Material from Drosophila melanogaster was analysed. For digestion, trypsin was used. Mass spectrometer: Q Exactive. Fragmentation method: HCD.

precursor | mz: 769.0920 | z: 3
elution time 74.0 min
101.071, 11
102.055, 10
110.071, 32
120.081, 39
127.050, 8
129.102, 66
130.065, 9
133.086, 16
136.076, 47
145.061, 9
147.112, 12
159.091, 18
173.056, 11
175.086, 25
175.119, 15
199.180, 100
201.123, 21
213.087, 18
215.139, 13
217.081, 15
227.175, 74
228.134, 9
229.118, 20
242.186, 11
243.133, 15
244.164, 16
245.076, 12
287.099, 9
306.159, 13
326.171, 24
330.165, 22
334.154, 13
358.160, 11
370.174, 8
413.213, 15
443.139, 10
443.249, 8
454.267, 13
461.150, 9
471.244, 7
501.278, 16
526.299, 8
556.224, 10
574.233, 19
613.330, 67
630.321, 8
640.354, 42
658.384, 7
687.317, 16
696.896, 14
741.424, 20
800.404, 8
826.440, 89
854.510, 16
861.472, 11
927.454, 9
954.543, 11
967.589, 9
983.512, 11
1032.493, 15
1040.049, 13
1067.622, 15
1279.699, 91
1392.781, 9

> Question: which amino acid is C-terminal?
R (arginine).

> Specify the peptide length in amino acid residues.
Peptide length = 21 residues.

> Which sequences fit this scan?
ILLDESELLPDLKPVEGTAPR
Est. probability: 0.99

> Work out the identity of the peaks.
mz,ion
175.119,y_1
501.278,y_5
630.321,y_6
826.440,y_8
954.543,y_9
1067.622,y_10
1279.699,y_12
640.354,y_12 2+
1392.781,y_13
696.896,y_13 2+
861.472,y_16 2+
983.512,y_18 2+
1040.049,y_19 2+
227.175,b_2
800.404,b_7
199.180,a_2
326.171,LPD internal
330.165,SEL internal
358.160,LDE internal
443.249,SELL internal
454.267,PDLK internal
461.150,DESE internal
471.244,LLDE internal
102.055,imm E

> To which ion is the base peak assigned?
The identity of the m/z 199.180 peak is a_2: the first 2 residues (IL), charge 1+, minus CO.

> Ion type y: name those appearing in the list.
y1, y5, y6, y8, y9, y10, y12, y13, y16, y18 and y19.

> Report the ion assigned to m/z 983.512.
The peak at m/z 983.512 is assigned to y_18 2+, which represents the last 18 residues (DESELLPDLKPVEGTAPR), charge 2+.